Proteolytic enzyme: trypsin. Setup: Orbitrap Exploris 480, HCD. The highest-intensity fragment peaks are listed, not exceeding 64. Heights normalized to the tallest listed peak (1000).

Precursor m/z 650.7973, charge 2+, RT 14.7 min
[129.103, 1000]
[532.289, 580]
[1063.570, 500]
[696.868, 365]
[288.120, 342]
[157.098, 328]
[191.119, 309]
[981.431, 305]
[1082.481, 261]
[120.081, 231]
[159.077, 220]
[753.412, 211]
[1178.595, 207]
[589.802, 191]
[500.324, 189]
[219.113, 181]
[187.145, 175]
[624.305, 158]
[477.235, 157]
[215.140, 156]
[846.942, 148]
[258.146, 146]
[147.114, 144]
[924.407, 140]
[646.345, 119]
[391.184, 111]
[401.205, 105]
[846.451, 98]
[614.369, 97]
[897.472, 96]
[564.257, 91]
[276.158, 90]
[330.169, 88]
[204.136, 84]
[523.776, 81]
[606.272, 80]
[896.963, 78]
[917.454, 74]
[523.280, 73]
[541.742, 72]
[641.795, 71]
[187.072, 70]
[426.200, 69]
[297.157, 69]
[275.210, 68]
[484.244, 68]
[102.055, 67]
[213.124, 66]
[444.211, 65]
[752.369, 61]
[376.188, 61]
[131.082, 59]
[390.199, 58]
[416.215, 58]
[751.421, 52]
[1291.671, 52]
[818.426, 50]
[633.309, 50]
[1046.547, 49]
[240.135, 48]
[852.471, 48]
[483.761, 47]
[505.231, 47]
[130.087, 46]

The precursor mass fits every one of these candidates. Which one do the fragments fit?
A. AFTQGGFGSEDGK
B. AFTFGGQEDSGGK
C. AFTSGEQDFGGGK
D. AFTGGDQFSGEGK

(D)
Series b and y, matched ions: 7 for A, 6 for B, 6 for C and 11 for D.

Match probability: 99%
Ion assignments: 147.114 y1, 204.136 y2, 390.199 y4, 477.235 y5, 624.305 y6, 752.369 y7, 924.407 y9, 981.431 y10, 1082.481 y11, 541.742 y11(2+), 219.113 b2, 129.103 y1-H2O, 130.087 y1-NH3, 606.272 y12-H2O(2+), 191.119 a2, 641.795 precursor-H2O(2+), 102.055 imm E, 120.081 imm F
Looks chimeric with: GVTGEITIDPNTHNPQKK/3 at m/z 650.34, with 157.098 b2, 258.146 b3, 275.210 y2, 444.211 b5, 500.324 y4, 614.369 y5, 751.421 y6, 852.471 y7, 1063.570 y9, 1178.595 y10